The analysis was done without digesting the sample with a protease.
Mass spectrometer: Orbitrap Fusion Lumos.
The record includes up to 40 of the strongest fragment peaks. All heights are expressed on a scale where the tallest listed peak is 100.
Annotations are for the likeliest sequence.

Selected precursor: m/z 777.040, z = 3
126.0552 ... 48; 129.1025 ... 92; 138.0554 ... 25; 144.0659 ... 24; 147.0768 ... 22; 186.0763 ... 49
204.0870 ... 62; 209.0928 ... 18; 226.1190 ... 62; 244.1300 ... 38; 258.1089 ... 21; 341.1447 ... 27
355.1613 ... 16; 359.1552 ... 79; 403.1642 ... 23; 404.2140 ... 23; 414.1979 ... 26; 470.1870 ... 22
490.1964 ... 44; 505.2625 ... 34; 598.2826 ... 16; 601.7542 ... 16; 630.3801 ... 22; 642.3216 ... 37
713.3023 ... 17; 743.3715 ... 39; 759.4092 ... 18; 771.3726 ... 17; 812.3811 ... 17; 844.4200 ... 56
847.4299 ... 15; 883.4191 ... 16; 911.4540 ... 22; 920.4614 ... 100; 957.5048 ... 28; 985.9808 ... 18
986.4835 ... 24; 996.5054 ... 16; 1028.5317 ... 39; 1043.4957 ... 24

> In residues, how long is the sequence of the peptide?
It contains 20 residues.

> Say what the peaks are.
y1 +Q = 147.0768, y3 +KE = 404.2140, y4 +T = 505.2625, y5 +H = 642.3216, y6 +T = 743.3715, y7 +T = 844.4200, y8 +L = 957.5048, y9 +A = 1028.5317, y16^2 = 920.4614, y17^2 +M = 985.9808, y18^2 +D = 1043.4957, b2 +DK = 244.1300, b3 +D = 359.1552, b4 +M = 490.1964, b10^2 = 601.7542, y2-H2O = 258.1089, y7-NH3^2 = 414.1979, y16-H2O^2 = 911.4540, b2-H2O = 226.1190, b3-H2O = 341.1447, p-NH3^3 = 771.3726, int PQE = 355.1613, int PQED = 470.1870, int PQEDK = 598.2826, y17^2 isotope = 986.4835

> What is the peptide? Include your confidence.
DKDMPQEDKDVALTTHTKEQ
Confidence: 99%
Not ruled out: nothing close

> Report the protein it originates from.
Acyl-CoA Delta(11) desaturase isoform X1 (LOC103514600, A0A1S4EHT5), residues 349 to 368.

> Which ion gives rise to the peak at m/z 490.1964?
m/z 490.1964 is identified as b4, representing the first 4 residues (DKDM), charge 1+.